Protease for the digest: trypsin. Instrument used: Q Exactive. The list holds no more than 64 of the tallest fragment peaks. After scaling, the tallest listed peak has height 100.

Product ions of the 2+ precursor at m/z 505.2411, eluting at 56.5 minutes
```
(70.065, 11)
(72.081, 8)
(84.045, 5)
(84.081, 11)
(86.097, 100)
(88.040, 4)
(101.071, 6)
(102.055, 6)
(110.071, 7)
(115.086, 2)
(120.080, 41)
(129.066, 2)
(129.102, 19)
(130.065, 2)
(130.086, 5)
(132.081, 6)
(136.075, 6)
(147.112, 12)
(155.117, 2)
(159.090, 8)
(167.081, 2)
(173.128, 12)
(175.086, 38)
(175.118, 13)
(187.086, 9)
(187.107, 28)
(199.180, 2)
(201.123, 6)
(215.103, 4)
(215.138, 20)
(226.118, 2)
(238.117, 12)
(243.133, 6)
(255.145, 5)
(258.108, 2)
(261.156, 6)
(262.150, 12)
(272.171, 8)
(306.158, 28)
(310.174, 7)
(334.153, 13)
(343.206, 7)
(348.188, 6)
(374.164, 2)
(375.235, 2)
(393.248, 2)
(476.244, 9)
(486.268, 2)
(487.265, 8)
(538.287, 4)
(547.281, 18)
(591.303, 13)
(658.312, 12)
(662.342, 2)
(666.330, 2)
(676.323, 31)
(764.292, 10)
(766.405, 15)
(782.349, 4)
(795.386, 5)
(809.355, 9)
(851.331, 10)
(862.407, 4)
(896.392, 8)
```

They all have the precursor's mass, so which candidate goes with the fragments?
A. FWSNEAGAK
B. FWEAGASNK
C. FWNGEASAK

The answer is B, FWEAGASNK. How many b and y ions match? 4 for A, 8 for B and 4 for C.

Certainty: very high, 99%
Assigned peaks:
m/z 120.080: immonium F
m/z 676.323: y7
m/z 306.158: a2
m/z 129.102: y1-H2O
m/z 547.281: y6
m/z 334.153: b2
m/z 147.112: y1
m/z 658.312: y7-H2O
m/z 84.081: immonium K-NH3
m/z 476.244: y5
m/z 159.090: immonium W
m/z 348.188: y3
m/z 102.055: immonium E
m/z 261.156: y2
m/z 84.045: immonium E-H2O
m/z 130.086: y1-NH3
m/z 862.407: y8
m/z 258.108: internal-EAG